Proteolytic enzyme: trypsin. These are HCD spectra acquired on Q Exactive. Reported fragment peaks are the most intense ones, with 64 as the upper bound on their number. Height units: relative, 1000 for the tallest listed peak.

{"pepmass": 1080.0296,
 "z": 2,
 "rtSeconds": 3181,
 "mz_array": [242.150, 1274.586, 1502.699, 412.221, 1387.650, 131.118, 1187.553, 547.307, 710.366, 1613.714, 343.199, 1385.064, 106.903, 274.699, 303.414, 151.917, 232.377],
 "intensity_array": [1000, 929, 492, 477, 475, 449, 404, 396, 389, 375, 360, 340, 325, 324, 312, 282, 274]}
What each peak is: 242.15 b2, 1274.59 y11, 1502.70 y13, 412.22 b4-18, 1387.65 y12, 1187.55 y10, 547.31 y5, 710.37 y6, 1613.71 y14-17, 343.20 b3
Call: LQTSVQDLSSFDQYATEVK
Assignment confidence: fairly confident
Modified residues: none
Calculated mass: 2158.0430 Da
Error: +0.8 ppm
Cleavages seen: 8 of 18
Precursor neutral mass: 2158.045 Da
Order taken from the database: L1-Q2, S4-Q6, S10-Q13, A15-K19